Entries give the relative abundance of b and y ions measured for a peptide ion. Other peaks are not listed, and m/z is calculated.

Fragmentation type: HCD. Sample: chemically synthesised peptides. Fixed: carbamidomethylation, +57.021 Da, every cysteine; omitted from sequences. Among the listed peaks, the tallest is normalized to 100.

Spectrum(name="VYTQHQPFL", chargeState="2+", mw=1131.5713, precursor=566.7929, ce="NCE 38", ms2=[(132.102, 50, "y1"), (263.139, 84, "b2"), (279.170, 100, "y2"), (364.187, 9, "b3"), (376.223, 47, "y3"), (379.185, 11, "b6(2+)"), (385.203, 11, "y6(2+)"), (504.282, 11, "y4"), (629.304, 49, "b5"), (641.341, 14, "y5"), (757.363, 90, "b6"), (870.447, 17, "y7")])

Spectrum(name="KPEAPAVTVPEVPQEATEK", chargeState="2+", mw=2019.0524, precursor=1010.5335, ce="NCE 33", ms2=[(147.113, 6, "y1"), (226.155, 15, "b2"), (276.155, 8, "y2"), (355.198, 11, "b3"), (377.203, 15, "y3"), (426.235, 48, "b4"), (448.240, 20, "y4"), (523.287, 2, "b5"), (577.283, 12, "y5"), (594.325, 9, "b6"), (609.840, 1, "b12(2+)"), (693.393, 28, "b7"), (705.341, 2, "y6"), (794.441, 14, "b8"), (802.394, 98, "y7"), (822.436, 2, "b16(2+)"), (833.438, 2, "y16(2+)"), (893.509, 59, "b9"), (901.463, 14, "y8"), (946.486, 6, "y18(2+)"), (1030.505, 2, "y9"), (1119.604, 8, "b11"), (1127.558, 100, "y10"), (1218.673, 40, "b12"), (1226.626, 12, "y11"), (1327.674, 24, "y12"), (1426.742, 5, "y13"), (1594.832, 19, "y15"), (1665.869, 2, "y16")])

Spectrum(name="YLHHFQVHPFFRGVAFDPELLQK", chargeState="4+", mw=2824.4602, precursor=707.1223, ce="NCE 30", ms2=[(147.113, 34, "y1"), (275.171, 25, "y2"), (276.138, 4, "b6(3+)"), (277.155, 9, "b2"), (364.221, 14, "y6(2+)"), (388.255, 17, "y3"), (413.703, 10, "b6(2+)"), (414.214, 49, "b3"), (463.238, 18, "b7(2+)"), (501.340, 14, "y4"), (531.767, 33, "b8(2+)"), (551.273, 7, "b4"), (588.654, 16, "y15(3+)"), (634.340, 26, "y16(3+)"), (700.352, 55, "b17(3+)"), (727.435, 84, "y6"), (759.072, 26, "y19(3+)"), (760.417, 6, "y13(2+)"), (775.717, 38, "b19(3+)"), (804.759, 65, "y20(3+)"), (805.412, 68, "b12(2+)"), (813.411, 11, "b20(3+)"), (826.399, 15, "b6"), (833.923, 7, "b13(2+)"), (833.951, 7, "y14(2+)"), (850.445, 28, "y21(3+)"), (851.106, 33, "b21(3+)"), (882.478, 100, "y15(2+)"), (925.468, 36, "b7"), (1050.024, 19, "b17(2+)"), (1062.527, 13, "b8"), (1163.071, 23, "b19(2+)"), (1219.613, 9, "b20(2+)")])

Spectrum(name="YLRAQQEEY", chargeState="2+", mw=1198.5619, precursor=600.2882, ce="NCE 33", ms2=[(182.081, 76, "y1"), (277.155, 9, "b2"), (311.124, 5, "y2"), (316.679, 9, "b5(2+)"), (380.709, 13, "b6(2+)"), (433.256, 28, "b3"), (445.230, 10, "b7(2+)"), (504.293, 12, "b4"), (509.751, 3, "b8(2+)"), (632.352, 71, "b5"), (760.410, 65, "b6"), (889.453, 100, "b7"), (923.422, 21, "y7"), (1018.495, 63, "b8"), (1036.506, 8, "y8")])

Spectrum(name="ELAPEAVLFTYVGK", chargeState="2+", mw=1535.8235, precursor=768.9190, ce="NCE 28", ms2=[(147.113, 1, "y1"), (204.134, 7, "y2"), (243.134, 23, "b2"), (303.203, 4, "y3"), (314.171, 8, "b3"), (411.224, 1, "b4"), (414.237, 1, "y7(2+)"), (466.266, 4, "y4"), (540.266, 1, "b5"), (567.314, 6, "y5"), (611.304, 2, "b6"), (612.337, 100, "y11(2+)"), (647.856, 17, "y12(2+)"), (710.372, 2, "b7"), (714.382, 14, "y6"), (823.456, 1, "b8"), (827.466, 23, "y7"), (926.535, 14, "y8"), (970.524, 1, "b9"), (997.572, 16, "y9"), (1071.572, 1, "b10"), (1126.614, 8, "y10"), (1223.667, 44, "y11"), (1294.704, 8, "y12")])

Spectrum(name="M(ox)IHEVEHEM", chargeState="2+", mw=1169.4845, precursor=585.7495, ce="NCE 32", ms2=[(150.058, 10, "y1"), (398.186, 22, "b3"), (416.160, 26, "y3"), (446.703, 71, "b7(2+)"), (455.690, 82, "y7(2+)"), (511.224, 65, "b8(2+)"), (527.228, 25, "b4"), (626.297, 22, "b5"), (644.271, 19, "y5"), (755.339, 100, "b6"), (773.313, 21, "y6"), (892.398, 62, "b7"), (910.372, 80, "y7")])

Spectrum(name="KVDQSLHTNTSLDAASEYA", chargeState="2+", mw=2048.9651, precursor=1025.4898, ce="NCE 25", ms2=[(253.118, 11, "y2"), (343.198, 9, "b3"), (540.230, 6, "y5"), (611.267, 8, "y6"), (671.372, 9, "b6"), (720.360, 17, "b13(2+)"), (755.878, 31, "b14(2+)"), (791.397, 57, "b15(2+)"), (808.431, 11, "b7"), (834.913, 36, "b16(2+)"), (899.434, 78, "b17(2+)"), (980.966, 100, "b18(2+)"), (1124.569, 9, "b10")])

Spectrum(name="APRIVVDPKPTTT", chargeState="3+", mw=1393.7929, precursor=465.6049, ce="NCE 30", ms2=[(120.066, 100, "y1"), (163.103, 1, "b3(2+)"), (169.097, 3, "b2"), (219.645, 2, "b4(2+)"), (221.113, 13, "y2"), (269.179, 14, "b5(2+)"), (318.713, 5, "b6(2+)"), (322.161, 1, "y3"), (322.684, 34, "y6(2+)"), (325.198, 8, "b3"), (376.227, 15, "b7(2+)"), (380.198, 1, "y7(2+)"), (419.214, 34, "y4"), (424.753, 1, "b8(2+)"), (438.282, 18, "b4"), (488.801, 1, "b9(2+)"), (537.351, 59, "b5"), (547.309, 6, "y5"), (587.851, 3, "b11(2+)"), (613.859, 1, "y11(2+)"), (636.419, 16, "b6"), (638.375, 2, "b12(2+)"), (644.361, 31, "y6"), (662.385, 1, "y12(2+)"), (751.446, 75, "b7"), (759.388, 4, "y7"), (848.499, 2, "b8"), (858.457, 1, "y8"), (976.594, 4, "b9")])

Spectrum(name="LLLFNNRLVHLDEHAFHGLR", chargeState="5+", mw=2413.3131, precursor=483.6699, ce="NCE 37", ms2=[(175.119, 60, "y1"), (227.175, 43, "b2"), (241.645, 41, "y4(2+)"), (315.180, 9, "y5(2+)"), (345.224, 60, "y3"), (350.698, 10, "y6(2+)"), (419.228, 31, "y7(2+)"), (444.558, 10, "y11(3+)"), (482.283, 80, "y4"), (483.749, 31, "y8(2+)"), (541.262, 21, "y9(2+)"), (597.804, 19, "y10(2+)"), (629.352, 82, "y5"), (643.338, 21, "y16(3+)"), (666.334, 16, "y11(2+)"), (692.361, 39, "y17(3+)"), (700.389, 100, "y6"), (715.868, 11, "y12(2+)"), (837.448, 28, "y7"), (966.490, 16, "y8"), (1081.517, 32, "y9"), (1194.601, 9, "y10")])

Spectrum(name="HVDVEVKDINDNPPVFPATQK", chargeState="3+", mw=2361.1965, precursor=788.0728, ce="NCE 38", ms2=[(147.113, 25, "y1"), (226.119, 14, "b4(2+)"), (237.135, 76, "b2"), (275.171, 11, "y2"), (352.162, 31, "b3"), (376.219, 24, "y3"), (444.253, 10, "y8(2+)"), (451.230, 24, "b4"), (461.735, 21, "b8(2+)"), (492.779, 22, "y9(2+)"), (544.309, 100, "y5"), (575.299, 6, "b10(2+)"), (580.273, 44, "b5"), (679.341, 39, "b6"), (691.377, 39, "y6"), (738.360, 7, "b13(2+)"), (790.446, 9, "y7"), (807.436, 8, "b7"), (887.499, 49, "y8"), (922.463, 10, "b8"), (984.551, 65, "y9"), (1035.547, 8, "b9")])